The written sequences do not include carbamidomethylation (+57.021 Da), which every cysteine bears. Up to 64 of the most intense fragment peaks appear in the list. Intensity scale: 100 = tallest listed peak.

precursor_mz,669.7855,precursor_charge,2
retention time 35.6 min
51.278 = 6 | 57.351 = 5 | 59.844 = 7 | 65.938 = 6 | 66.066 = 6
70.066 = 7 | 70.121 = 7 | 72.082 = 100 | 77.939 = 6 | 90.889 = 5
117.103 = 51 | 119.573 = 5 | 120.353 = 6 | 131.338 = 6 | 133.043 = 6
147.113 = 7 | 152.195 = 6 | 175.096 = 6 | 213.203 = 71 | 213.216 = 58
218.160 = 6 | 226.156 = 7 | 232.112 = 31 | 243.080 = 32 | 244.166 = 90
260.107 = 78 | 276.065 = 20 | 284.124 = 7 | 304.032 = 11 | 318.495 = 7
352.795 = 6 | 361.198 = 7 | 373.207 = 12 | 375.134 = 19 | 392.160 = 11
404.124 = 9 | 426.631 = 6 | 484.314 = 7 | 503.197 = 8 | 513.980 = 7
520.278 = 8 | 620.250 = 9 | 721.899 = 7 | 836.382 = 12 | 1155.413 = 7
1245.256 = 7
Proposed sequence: VCDQSNDFEPK (almost certain, 99%)
PTMs: only the fixed ones | Calculated monoisotopic mass: 1337.5558 Da | Precursor mass error: +0.5 ppm | Bonds covered: 8 of 10 | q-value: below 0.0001 | Species: Cryptococcus neoformans
Peak annotations: 70.066 = imm(P), 72.082 = imm(V), 133.043 = imm(C(cam)), 147.113 = y1, 226.156 = y2-H2O, 232.112 = a2, 244.166 = y2, 260.107 = b2, 276.065 = internal-CD, 373.207 = y3, 375.134 = b3, 404.124 = internal-CDQ, 503.197 = b4, 520.278 = y4, 620.250 = y10++, 836.382 = y7

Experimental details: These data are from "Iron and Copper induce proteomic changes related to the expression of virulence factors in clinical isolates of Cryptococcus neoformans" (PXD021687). The sample originates from Cryptococcus neoformans VNI. Sample details: strain: clinical isolate 2807 (VNI); material: cytoplasmic protein extract of yeast cells; medium: minimal medium. Cleavage enzyme: trypsin. The mass spectrometer was Q Exactive HF.